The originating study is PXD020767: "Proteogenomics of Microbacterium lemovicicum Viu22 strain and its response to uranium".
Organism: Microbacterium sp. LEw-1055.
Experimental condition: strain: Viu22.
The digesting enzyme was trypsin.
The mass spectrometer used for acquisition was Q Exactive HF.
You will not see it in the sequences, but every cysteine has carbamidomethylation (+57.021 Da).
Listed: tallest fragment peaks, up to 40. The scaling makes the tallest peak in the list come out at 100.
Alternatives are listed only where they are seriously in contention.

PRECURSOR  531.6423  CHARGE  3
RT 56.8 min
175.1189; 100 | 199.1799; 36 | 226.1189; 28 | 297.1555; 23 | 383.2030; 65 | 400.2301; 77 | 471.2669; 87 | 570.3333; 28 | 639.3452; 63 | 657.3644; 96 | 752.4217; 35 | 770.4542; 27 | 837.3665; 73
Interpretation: KDVPAGALALSVAPQR
How sure: 99%
Elemental formula: C70H121N21O21 | Calculated monoisotopic mass: 1591.9046 Da | Mass error: +0.3 ppm | Protein match: Bifunctional protein GlmU (glmU, A0A4Y3QIE7) | Measured neutral mass: 1591.905 Da | Order not shown by the fragments: K1-A7, P14-Q15
Assigned peaks:
175.1189,y_1
226.1189,b_2-H2O
297.1555,int(APQ)
383.2030,y_3-NH3
400.2301,y_3
471.2669,y_4
570.3333,y_5
639.3452,b_7
657.3644,y_6
752.4217,b_8
770.4542,y_7